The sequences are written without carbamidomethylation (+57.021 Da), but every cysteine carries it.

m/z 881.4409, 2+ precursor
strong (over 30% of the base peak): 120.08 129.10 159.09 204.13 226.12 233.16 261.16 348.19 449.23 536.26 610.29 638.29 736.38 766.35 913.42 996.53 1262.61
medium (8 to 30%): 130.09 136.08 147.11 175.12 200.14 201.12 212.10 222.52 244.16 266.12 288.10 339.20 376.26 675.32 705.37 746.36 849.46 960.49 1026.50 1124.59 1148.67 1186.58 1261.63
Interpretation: (-17.03)-QELFHQFISLSTSGGK
ID confidence: 99%
Modifications: cyclisation to pyroglutamate on the N-terminus | Molecular formula: C80H120N20O25 | Calculated monoisotopic mass: 1760.8733 Da | Error: -3.5 ppm | Cleavages seen: 10 of 15 | Protein: HEAT repeat-containing protein 1 (Heatr1, G3X9B1) | Taxon: Mus musculus | Neutral mass: 1760.867 Da | Order taken from the database: Q1-H5, S9-L10
Fragment assignments:
ion	m/z
F immonium	120.08
y(1)-H2O	129.10
y(1)-NH3	130.09
y(1)	147.11
internal IS	201.12
y(2)	204.13
y(3)	261.16
internal HQ	266.12
y(4)	348.19
y(5)	449.23
y(6)	536.26
a(5)	610.29
b(5)	638.29
y(8)	736.38
b(6)	766.35
y(9)	849.46
b(7)	913.42
y(10)	996.53
b(8)	1026.50
y(11)	1124.59

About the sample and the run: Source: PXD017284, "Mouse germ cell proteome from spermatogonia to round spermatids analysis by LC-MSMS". The analysed material came from Mus musculus. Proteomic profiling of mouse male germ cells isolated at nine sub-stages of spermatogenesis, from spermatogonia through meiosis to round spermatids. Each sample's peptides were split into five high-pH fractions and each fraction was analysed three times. Conditions of this sample: material: male germ cells; fraction: fraction 5. Cleavage enzyme: trypsin. The fragmentation method was HCD, and the measurements were made on Q Exactive HF.